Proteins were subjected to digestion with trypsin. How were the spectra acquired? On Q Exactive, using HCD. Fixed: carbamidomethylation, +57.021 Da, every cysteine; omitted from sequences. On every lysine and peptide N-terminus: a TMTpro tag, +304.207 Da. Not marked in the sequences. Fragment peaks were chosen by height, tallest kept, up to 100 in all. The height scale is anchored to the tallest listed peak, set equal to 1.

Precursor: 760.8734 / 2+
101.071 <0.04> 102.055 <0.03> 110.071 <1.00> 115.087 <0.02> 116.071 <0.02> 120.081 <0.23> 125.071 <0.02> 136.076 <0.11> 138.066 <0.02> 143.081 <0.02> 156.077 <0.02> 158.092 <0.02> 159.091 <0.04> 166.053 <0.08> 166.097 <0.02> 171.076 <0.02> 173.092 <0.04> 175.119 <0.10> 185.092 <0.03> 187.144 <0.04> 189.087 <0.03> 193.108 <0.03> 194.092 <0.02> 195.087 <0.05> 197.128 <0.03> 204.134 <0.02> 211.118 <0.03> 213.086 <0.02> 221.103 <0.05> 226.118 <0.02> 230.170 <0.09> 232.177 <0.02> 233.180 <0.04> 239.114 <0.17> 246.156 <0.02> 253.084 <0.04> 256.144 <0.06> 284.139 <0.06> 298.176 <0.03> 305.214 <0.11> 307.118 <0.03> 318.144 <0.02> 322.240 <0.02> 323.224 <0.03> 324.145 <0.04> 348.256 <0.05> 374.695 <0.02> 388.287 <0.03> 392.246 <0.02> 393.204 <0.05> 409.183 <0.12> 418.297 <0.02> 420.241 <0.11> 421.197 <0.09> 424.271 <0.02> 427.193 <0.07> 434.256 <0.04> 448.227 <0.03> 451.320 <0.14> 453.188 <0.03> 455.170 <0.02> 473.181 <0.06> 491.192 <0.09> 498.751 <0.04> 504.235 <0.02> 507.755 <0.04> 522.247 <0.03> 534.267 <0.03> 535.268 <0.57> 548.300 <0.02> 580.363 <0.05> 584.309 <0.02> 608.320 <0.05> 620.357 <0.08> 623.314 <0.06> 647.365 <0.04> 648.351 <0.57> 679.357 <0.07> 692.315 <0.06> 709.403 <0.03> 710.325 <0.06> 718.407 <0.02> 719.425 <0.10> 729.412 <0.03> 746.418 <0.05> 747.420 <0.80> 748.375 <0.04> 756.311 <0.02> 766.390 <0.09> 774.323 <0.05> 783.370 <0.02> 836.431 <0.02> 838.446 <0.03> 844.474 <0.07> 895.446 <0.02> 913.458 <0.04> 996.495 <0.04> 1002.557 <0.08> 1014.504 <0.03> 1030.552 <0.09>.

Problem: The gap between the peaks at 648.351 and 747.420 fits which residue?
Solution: A gap of 99.069 fits valine (V), residue mass 99.068.

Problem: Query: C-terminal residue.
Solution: Methionine (M).

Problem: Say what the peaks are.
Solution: 166.053 = y1 +M(+15.99); 253.084 = y2 +S; 491.192 = y4 +HT; 774.323 = y6 +PW; 420.241 = b1 +D; 535.268 = b2 +D; 648.351 = b3 +I; 747.420 = b4 +V; 844.474 = b5 +P; 1030.552 = b6 +W; 584.309 = b7^2 +H; 102.055 = y1-CH4SO; 189.087 = y2-CH4SO; 427.193 = y4-CH4SO; 473.181 = y4-H2O; 710.325 = y6-CH4SO; 756.311 = y6-H2O; 729.412 = b4-H2O; 392.246 = a1; 620.357 = a3; 719.425 = a4; 1002.557 = a6; 197.128 = VP internal; 211.118 = HT-CO internal; 221.103 = HT-H2O internal; 239.114 = HT internal; 256.144 = PW-CO internal; 284.139 = PW internal; 324.145 = WH internal; 421.197 = PWH internal; 522.247 = PWHT internal; 110.071 = immonium H; 159.091 = immonium W; 305.214 = tag ion

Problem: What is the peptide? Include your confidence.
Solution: DDIVPWHTSM(+15.99) 99%

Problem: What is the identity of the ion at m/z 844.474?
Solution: At m/z 844.474 the ion is b5, which denotes the first 5 residues (DDIVP), charge 1+.

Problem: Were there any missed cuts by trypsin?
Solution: No missed cleavages.

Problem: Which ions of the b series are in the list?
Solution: b1, b2, b3, b4, b5, b6 and b7.